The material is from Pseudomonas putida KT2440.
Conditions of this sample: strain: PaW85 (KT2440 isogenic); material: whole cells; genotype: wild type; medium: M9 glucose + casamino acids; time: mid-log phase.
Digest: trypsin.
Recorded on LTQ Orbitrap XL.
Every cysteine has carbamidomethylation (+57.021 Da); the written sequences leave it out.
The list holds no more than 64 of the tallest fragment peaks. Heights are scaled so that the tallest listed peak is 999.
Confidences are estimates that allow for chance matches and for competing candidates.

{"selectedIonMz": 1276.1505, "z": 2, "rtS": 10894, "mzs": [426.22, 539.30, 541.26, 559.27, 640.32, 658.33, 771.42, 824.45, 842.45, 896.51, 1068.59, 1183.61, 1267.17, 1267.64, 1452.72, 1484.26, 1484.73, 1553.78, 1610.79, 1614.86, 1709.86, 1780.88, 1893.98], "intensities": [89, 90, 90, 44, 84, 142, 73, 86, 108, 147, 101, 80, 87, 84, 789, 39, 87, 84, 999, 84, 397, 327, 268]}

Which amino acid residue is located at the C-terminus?
R, arginine.

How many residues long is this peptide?
Its length is 24 residues.

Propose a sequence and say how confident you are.
- ESQTLVLAVGTPGDDATPFIIHNR [fairly high, 90%]

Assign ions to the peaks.
426.22 y(3), 539.30 y(4), 541.26 b(5)-H2O, 559.27 b(5), 640.32 b(6)-H2O, 658.33 b(6), 771.42 b(7), 824.45 b(8)-H2O, 842.45 b(8), 896.51 y(7), 1068.59 y(9), 1183.61 y(10), 1267.17 precursor-H2O++, 1267.64 precursor-NH3++, 1452.72 y(13), 1553.78 y(14), 1610.79 y(15), 1709.86 y(16), 1780.88 y(17), 1893.98 y(18)

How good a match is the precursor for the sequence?
Calc. m/z 1276.1612, error -8.4 ppm.

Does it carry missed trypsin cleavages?
None.

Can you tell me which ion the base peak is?
The peak at m/z 1610.79 belongs to y(15), i.e. the last 15 residues (GTPGDDATPFIIHNR), charge 1+.